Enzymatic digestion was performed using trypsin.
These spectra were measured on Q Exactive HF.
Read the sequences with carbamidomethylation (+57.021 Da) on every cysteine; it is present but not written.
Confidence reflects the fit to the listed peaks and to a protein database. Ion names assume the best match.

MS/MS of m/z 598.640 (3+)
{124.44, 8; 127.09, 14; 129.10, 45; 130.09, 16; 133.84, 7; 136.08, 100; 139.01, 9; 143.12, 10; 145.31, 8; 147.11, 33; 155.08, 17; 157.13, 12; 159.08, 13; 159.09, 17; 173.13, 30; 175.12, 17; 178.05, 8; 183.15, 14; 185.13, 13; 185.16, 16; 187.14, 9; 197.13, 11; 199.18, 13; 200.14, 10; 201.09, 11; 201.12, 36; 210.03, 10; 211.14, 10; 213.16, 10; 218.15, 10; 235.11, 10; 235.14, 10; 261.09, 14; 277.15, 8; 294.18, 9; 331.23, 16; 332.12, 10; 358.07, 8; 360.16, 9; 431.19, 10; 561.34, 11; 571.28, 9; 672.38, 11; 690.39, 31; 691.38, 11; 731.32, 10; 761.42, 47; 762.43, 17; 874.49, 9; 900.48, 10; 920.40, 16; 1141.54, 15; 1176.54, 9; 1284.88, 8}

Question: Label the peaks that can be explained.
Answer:
147.11: y1 +K
218.15: y2 +A
331.23: y3 +L
561.34: y5 +MV
690.39: y6 +E
761.42: y7 +A
874.49: y8 +I
201.12: b2 +VT
920.40: b8
129.10: y1-H2O
130.09: y1-NH3
200.14: y2-H2O
672.38: y6-H2O
173.13: a2
360.16: EMV internal

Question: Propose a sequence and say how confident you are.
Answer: VTDKDTMEIAEMVLAK (99%)

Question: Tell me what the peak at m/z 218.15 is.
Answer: At m/z 218.15: y2, corresponding to the last 2 residues (AK), charge 1+.

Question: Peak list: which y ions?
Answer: y1, y2, y3, y5, y6, y7 and y8.